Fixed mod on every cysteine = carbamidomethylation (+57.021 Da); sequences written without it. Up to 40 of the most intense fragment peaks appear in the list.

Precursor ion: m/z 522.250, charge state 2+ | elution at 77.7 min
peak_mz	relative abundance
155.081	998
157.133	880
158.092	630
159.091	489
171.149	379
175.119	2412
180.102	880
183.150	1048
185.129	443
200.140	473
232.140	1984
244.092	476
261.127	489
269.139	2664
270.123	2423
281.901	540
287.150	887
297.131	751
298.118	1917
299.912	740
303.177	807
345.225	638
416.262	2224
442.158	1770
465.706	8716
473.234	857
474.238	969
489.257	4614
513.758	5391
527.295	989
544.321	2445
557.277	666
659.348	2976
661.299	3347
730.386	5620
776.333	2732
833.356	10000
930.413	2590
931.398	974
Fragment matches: 175.119 is y1 +R | 232.140 is y2 +G | 303.177 is y3 +A | 489.257 is y4 +W | 661.299 is y6 +GD | 776.333 is y7 +D | 833.356 is y8 +G | 930.413 is y9 +P | 465.706 is y9^2 | 158.092 is y1-NH3 | 183.150 is a2 | 155.081 is int(PG) | 442.158 is int(PGDGD) | 159.091 is imm W
Putative peptide: LPGDGDWAGR
Probability: 99%
Alternative assignments: none found
PTMs: none; Monoisotopic mass: 1042.4832 Da; Share of listed intensity explained: 53%; From protein: AMB antimetabolite synthetase AmbE (ambE, Q9I1H3); Organism: Pseudomonas aeruginosa; Precursor neutral mass: 1042.485 Da; Residues the ladder does not order: G5-D6
Further peaks fit a co-eluting peptide: QWADQALGR, 2+, precursor 522.77. Ions: 345.225 is y3 | 416.262 is y4 | 544.321 is y5 | 659.348 is y6 | 730.386 is y7

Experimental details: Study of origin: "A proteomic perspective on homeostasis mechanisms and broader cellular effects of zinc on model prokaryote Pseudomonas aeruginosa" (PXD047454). Organism(s): Pseudomonas aeruginosa PAO1. Conditions of this sample: material: cells; medium: M9 minimal medium; time: 16 h (mid-log phase). The sample was digested using trypsin. Instrument = Q Exactive.